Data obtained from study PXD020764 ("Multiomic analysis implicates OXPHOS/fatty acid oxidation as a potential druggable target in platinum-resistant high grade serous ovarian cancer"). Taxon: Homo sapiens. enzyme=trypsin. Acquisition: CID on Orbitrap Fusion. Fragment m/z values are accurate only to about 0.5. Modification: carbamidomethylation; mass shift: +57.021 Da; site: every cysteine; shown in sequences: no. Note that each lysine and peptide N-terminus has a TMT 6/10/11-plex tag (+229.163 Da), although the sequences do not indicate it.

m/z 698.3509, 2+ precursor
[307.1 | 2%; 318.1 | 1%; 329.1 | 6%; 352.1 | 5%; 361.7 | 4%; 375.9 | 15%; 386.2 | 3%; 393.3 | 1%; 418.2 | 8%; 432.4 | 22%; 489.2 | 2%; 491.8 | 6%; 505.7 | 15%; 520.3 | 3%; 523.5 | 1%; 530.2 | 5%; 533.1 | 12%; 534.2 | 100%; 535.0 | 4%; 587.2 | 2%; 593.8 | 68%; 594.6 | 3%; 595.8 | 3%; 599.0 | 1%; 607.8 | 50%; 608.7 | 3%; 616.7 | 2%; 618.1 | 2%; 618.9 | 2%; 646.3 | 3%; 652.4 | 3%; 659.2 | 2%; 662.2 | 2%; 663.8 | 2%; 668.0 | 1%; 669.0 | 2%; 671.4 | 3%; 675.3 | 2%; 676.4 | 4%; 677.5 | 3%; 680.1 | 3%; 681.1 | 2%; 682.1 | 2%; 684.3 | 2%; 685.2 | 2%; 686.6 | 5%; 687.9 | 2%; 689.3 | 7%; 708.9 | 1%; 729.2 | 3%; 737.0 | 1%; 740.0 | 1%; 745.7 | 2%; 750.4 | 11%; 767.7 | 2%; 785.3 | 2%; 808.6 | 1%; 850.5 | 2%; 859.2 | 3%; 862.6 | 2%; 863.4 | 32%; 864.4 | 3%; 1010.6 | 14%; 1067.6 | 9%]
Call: YHGYIFGFY
Posterior probability: 0.99
Close rivals: none
Calculated mass: 1394.6862 Da; Error: +0.7 ppm; Cleavages seen: 7 of 8; From protein: Beta-hexosaminidase subunit beta (HEXB, P07686); Residues: 101-109; Precursor neutral mass: 1394.687 Da; Termini: one end was not made by the enzyme
Peak labels:
[307.1 | 2% <none>; 318.1 | 1% <none>; 329.1 | 6% <y(2)>; 352.1 | 5% <none>; 361.7 | 4% <none>; 375.9 | 15% <b(4)²⁺>; 386.2 | 3% <y(3)>; 393.3 | 1% <none>; 418.2 | 8% <none>; 432.4 | 22% <b(5)²⁺>; 489.2 | 2% <none>; 491.8 | 6% <none>; 505.7 | 15% <b(6)²⁺>; 520.3 | 3% <none>; 523.5 | 1% <none>; 530.2 | 5% <b(2)>; 533.1 | 12% <y(4)>; 534.2 | 100% <b(7)²⁺>; 535.0 | 4% <none>; 587.2 | 2% <b(3)>; 593.8 | 68% <none>; 594.6 | 3% <none>; 595.8 | 3% <none>; 599.0 | 1% <none>; 607.8 | 50% <b(8)²⁺>; 608.7 | 3% <none>; 616.7 | 2% <none>; 618.1 | 2% <none>; 618.9 | 2% <none>; 646.3 | 3% <y(5)>; 652.4 | 3% <none>; 659.2 | 2% <none>; 662.2 | 2% <none>; 663.8 | 2% <none>; 668.0 | 1% <none>; 669.0 | 2% <none>; 671.4 | 3% <none>; 675.3 | 2% <none>; 676.4 | 4% <none>; 677.5 | 3% <none>; 680.1 | 3% <none>; 681.1 | 2% <none>; 682.1 | 2% <none>; 684.3 | 2% <none>; 685.2 | 2% <none>; 686.6 | 5% <none>; 687.9 | 2% <none>; 689.3 | 7% <precursor-H2O²⁺>; 708.9 | 1% <none>; 729.2 | 3% <none>; 737.0 | 1% <none>; 740.0 | 1% <none>; 745.7 | 2% <none>; 750.4 | 11% <b(4)>; 767.7 | 2% <none>; 785.3 | 2% <none>; 808.6 | 1% <none>; 850.5 | 2% <none>; 859.2 | 3% <none>; 862.6 | 2% <none>; 863.4 | 32% <b(5)>; 864.4 | 3% <b(5) 13C>; 1010.6 | 14% <b(6)>; 1067.6 | 9% <b(7)>]